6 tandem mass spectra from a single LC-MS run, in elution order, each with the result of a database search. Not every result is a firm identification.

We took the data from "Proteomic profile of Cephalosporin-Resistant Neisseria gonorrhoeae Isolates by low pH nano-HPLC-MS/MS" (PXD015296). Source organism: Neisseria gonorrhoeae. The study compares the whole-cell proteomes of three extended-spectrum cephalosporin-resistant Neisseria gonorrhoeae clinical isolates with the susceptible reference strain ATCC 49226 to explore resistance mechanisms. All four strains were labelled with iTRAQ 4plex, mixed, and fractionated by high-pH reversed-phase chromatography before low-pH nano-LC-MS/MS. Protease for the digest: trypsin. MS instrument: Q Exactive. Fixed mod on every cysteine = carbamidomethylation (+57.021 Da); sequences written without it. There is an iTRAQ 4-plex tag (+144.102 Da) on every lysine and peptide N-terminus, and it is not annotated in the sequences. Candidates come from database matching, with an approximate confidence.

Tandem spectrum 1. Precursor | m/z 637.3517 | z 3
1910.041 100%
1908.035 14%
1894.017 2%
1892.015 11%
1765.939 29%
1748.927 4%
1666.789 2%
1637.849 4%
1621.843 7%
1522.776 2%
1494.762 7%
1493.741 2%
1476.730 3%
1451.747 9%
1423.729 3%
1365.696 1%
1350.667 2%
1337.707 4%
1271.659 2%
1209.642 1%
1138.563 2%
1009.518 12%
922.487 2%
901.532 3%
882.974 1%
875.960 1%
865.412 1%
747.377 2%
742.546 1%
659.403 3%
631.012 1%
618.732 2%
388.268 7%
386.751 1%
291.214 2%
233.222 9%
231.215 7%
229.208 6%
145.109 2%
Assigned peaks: -
Sequences that fit: none found

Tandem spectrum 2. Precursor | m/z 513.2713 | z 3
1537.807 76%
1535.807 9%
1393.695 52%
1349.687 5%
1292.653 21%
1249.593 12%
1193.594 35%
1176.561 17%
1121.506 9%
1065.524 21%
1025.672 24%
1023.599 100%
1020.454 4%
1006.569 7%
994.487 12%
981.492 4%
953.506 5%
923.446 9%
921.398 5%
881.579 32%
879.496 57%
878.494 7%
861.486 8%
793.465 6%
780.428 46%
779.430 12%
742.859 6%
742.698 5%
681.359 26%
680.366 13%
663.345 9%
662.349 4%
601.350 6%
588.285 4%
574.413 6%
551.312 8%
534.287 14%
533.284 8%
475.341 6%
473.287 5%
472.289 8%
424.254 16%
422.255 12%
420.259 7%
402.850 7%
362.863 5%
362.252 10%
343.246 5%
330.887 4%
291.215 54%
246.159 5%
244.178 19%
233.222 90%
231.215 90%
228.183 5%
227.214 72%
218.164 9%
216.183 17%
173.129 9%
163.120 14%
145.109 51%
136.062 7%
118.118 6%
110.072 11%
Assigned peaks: -
Sequences that fit: unidentified

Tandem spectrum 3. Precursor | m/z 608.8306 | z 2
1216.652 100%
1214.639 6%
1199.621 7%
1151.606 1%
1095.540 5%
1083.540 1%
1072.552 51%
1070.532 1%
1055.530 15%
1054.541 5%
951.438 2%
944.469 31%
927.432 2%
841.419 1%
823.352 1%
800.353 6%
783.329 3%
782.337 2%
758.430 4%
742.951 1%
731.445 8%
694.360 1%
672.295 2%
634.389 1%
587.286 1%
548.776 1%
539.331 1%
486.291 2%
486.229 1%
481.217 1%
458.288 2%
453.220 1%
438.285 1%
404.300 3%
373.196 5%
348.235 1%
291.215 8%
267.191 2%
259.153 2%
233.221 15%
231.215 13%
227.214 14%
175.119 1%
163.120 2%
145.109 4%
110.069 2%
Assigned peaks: 291.22 is y(1), 348.24 is y(2), 481.22 is b(3), 453.22 is a(3), 1216.65 is prec, 145.11 is whole tag
Sequences that fit:
* QGEQIFGK plus a sodium ion in place of a proton (+21.982 Da), site not determined | 30%

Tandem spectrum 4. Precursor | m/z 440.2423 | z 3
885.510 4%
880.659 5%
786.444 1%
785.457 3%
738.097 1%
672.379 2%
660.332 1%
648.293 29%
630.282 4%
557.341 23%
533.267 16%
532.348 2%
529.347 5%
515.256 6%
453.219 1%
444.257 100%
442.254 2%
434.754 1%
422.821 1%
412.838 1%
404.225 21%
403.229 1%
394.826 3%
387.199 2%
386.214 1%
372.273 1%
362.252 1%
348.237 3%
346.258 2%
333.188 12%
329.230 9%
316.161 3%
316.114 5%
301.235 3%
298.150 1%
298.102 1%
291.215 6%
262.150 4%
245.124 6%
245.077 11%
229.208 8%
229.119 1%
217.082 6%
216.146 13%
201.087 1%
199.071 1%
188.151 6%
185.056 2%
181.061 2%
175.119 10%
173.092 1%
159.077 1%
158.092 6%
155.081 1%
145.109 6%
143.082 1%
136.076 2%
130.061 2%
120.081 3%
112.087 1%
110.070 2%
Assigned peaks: 175.12 is y(1), 262.15 is y(2), 333.19 is y(3), 404.23 is y(4), 533.27 is y(5), 648.29 is y(6), 216.15 is b(1), 329.23 is b(2), 444.26 is b(3), 557.34 is b(4), 785.46 is b(6), 158.09 is y(1)-NH3, 245.12 is y(2)-NH3, 316.16 is y(3)-NH3, 386.21 is y(4)-H2O, 387.20 is y(4)-NH3, 515.26 is y(5)-H2O, 630.28 is y(6)-H2O, 188.15 is a(1), 301.24 is a(2), 529.35 is a(4), 143.08 is int(AA), 159.08 is int(AS), 173.09 is int(EA-CO), 201.09 is int(EA), 217.08 is int(DE-CO), 229.12 is int(ID), 245.08 is int(DE), 298.10 is int(DEA-H2O), 316.11 is int(DEA), 112.09 is R-NH3 immonium, 145.11 is whole tag
Sequences that fit:
* AIDLIDEAASR at M+1 | 99%
PTMs: only the fixed ones; Monoisotopic mass: 1316.7058 Da

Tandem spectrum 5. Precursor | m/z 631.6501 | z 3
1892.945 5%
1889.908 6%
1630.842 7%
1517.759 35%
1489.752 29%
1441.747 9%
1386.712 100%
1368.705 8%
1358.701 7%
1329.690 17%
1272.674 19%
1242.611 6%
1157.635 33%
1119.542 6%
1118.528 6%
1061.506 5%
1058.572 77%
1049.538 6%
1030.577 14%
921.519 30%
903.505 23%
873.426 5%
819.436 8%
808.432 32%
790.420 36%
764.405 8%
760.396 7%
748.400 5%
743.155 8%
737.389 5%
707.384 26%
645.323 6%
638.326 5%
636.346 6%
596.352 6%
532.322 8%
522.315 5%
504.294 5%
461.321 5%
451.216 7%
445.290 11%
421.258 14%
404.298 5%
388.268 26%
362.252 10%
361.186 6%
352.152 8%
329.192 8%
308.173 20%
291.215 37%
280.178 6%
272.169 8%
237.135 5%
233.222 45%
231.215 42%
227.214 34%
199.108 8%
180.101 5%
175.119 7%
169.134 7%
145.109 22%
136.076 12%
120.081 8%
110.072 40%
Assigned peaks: 308.17 is b(1), 421.26 is b(2), 707.38 is b(5), 808.43 is b(6), 921.52 is b(7), 1058.57 is b(8), 1157.64 is b(9), 1272.67 is b(10), 1329.69 is b(11), 1386.71 is b(12), 1517.76 is b(13), 1630.84 is b(14), 199.11 is y(2)-CH4SO, 504.29 is b(3)-H2O, 790.42 is b(6)-H2O, 903.51 is b(7)-H2O, 1368.71 is b(12)-H2O, 280.18 is a(1), 1030.58 is a(8), 1489.75 is a(13), 1892.95 is prec, 237.14 is int(HV), 110.07 is H immonium, 136.08 is Y immonium, 145.11 is whole tag
Sequences that fit:
* YITGQTLHVN[Deamidated]GGMLM[Oxidation]P | 80%
* YITGQTLHVN[Deamidated]GGM[Oxidation]LMP | 10%

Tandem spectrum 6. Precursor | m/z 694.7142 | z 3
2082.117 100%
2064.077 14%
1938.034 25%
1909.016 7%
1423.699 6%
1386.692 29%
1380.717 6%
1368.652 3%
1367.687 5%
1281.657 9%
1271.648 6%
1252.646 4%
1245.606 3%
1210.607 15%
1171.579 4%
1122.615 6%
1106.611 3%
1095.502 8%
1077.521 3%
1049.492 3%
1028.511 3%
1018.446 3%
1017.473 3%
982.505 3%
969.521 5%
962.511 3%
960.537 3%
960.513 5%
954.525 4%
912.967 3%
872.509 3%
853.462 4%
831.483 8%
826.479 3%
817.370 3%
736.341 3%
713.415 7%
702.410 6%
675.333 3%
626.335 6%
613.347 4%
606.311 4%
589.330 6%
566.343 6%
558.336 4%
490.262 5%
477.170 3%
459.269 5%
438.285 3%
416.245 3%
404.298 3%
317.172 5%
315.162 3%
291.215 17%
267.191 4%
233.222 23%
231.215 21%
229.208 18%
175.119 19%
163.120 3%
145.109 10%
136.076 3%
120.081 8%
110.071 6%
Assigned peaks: 175.12 is y(1), 490.26 is y(4), 589.33 is y(5), 702.41 is y(6), 872.51 is y(8), 626.34 is y(11) 2+, 1423.70 is y(13), 912.97 is y(15) 2+, 831.48 is b(5), 416.25 is b(5) 2+, 982.51 is b(6), 1210.61 is b(8), 1281.66 is b(9), 1380.72 is b(10), 954.53 is b(15) 2+, 675.33 is y(12)-NH3 2+, 2082.12 is prec, 145.11 is whole tag
Sequences that fit:
* LKEGDEVEAVIVTVDR and a sodium ion in place of a proton (+21.982 Da), position not fixed by the fragments | 90%